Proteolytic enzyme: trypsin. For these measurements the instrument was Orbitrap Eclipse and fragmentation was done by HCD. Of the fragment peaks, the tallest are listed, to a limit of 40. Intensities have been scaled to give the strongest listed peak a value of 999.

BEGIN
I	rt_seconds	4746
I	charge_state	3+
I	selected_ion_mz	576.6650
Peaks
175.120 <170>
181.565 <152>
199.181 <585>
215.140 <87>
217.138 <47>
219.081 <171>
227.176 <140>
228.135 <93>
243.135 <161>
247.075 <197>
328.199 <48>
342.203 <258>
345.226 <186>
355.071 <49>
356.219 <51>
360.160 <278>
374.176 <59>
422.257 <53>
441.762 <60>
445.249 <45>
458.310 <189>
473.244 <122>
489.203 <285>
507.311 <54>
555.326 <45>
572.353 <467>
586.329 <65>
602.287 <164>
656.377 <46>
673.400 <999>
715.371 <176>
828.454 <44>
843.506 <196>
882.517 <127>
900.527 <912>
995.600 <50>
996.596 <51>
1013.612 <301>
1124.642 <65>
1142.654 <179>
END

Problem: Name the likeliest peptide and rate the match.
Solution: LIDMLEIGK[+42.0106]TNLK[+42.0106]R
Confidence in the match: 90%

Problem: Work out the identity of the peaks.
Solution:
ion	m/z
y1	175.120
y2	345.226
y3	458.310
y4	572.353
y5	673.400
y6	843.506
y6++	422.257
y7	900.527
y8	1013.612
y8++	507.311
y9	1142.654
b2	227.176
b3	342.203
b4	473.244
b5	586.329
b6	715.371
b7	828.454
y2-NH3	328.199
y4-NH3	555.326
y5-NH3	656.377
y7-H2O	882.517
y7-H2O++	441.762
y8-H2O	995.600
y9-H2O	1124.642
a2	199.181
a4	445.249
internal LE-CO	215.140
internal DM-CO	219.081
internal GK[+42.0106]	228.135
internal LE	243.135
internal DM	247.075
internal LEI	356.219
internal IDM	360.160
internal MLE	374.176
internal DMLE	489.203
y8-H2O isotope	996.596

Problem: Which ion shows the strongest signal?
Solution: m/z 673.400 represents y5, namely the last 5 residues (TNLKR), charge 1+.